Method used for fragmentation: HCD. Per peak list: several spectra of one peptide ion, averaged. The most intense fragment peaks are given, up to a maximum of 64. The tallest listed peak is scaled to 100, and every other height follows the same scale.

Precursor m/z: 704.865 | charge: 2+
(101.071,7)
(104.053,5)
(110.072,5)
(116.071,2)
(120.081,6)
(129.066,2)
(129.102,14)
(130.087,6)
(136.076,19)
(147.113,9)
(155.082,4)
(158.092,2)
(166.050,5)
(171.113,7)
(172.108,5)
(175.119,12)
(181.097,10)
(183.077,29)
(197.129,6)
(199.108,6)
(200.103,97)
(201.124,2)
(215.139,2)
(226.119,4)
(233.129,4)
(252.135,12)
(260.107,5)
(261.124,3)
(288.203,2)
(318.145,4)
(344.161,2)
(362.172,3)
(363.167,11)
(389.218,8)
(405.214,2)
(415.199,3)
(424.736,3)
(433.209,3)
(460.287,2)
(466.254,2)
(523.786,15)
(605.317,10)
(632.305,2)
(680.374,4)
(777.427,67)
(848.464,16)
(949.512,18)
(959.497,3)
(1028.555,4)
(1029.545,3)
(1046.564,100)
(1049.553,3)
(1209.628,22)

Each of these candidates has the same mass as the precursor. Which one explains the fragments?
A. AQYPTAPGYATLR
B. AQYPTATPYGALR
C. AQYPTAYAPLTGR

Which one? A, AQYPTAPGYATLR. Counting the matched b and y ions gives 16 for A, 14 for B and 13 for C.

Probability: 99%
Ions assigned: y1 +R = 175.119, y2 +L = 288.203, y4 +AT = 460.287, y6 +GY = 680.374, y7 +P = 777.427, y7^2+ = 389.218, y8 +A = 848.464, y8^2+ = 424.736, y9 +T = 949.512, y10 +P = 1046.564, y10^2+ = 523.786, y11 +Y = 1209.628, y11^2+ = 605.317, b2 +AQ = 200.103, b3 +Y = 363.167, b6 +PTA = 632.305, y1-NH3 = 158.092, y9-H2O^2+ = 466.254, y10-H2O = 1028.555, y10-NH3 = 1029.545, b2-NH3 = 183.077, a2 = 172.108, internal-PG = 155.082, internal-PT-CO = 171.113, internal-PT-H2O = 181.097, internal-TL-H2O = 197.129, internal-PT = 199.108, internal-TL = 215.139, internal-APG = 226.119, internal-YP-CO = 233.129, internal-YP = 261.124, internal-PGY = 318.145, internal-YPT-H2O = 344.161, internal-YPT = 362.172, internal-YPTA = 433.209, Q immonium = 101.071, Y immonium = 136.076